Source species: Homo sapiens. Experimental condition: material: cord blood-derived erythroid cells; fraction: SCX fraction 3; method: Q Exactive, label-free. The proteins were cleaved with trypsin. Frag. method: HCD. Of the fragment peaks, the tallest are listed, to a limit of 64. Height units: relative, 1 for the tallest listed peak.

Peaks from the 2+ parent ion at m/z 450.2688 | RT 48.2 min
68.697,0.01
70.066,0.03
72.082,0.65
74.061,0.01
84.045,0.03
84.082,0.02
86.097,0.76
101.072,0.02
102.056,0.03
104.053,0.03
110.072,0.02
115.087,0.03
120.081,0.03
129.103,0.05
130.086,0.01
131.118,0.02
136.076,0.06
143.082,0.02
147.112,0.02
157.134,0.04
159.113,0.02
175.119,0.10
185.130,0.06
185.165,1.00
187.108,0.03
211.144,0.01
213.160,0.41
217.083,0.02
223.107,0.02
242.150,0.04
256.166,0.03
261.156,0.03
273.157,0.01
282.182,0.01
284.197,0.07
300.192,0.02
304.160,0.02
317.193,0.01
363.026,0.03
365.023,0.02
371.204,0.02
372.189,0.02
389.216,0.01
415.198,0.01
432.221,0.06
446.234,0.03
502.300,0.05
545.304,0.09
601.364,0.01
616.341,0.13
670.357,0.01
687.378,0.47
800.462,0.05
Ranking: no confident match